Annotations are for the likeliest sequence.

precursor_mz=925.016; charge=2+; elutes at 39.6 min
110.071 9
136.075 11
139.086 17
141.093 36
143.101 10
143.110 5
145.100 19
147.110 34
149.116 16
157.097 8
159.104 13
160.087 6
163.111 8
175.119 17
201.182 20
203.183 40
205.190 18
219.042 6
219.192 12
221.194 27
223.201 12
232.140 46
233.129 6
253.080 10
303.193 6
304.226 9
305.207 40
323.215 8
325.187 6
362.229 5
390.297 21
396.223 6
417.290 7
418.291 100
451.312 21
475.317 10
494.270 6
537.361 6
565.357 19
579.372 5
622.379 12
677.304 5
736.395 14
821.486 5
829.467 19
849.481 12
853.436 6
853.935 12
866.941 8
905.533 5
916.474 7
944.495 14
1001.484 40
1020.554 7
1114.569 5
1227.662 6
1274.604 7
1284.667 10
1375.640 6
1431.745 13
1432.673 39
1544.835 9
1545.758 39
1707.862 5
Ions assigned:
136.08,imm Y
390.30,a1
418.29,b1
451.31,y1
537.36,a2
565.36,b2
579.37,y2
622.38,b3
829.47,y4
905.53,b6
944.50,y5
1020.55,b7
1227.66,y8
1284.67,y9
1431.75,y10
Suggested sequence: (itraq8)-IFGPSVDSYQK(itraq8) (almost certain)
PTMs: an iTRAQ 8-plex tag on the N-terminus and an iTRAQ 8-plex tag on K11
Calculated monoisotopic mass: 1848.0243 Da
Intensity explained: 27%
Cleavages seen: 7 of 10
Protein: Metalloendopeptidase (C7M84_020532, A0A3R7QAF3)
Protein positions: 76-86
Protein's organism: Penaeus vannamei
Precursor neutral mass: 1848.017 Da

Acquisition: The sample originates from Penaeus vannamei. Conditions of this sample: material: hepatopancreas; treatment: white spot syndrome virus infection; time: 12 h post infection. Enzyme: trypsin. Acquired on Q Exactive HF.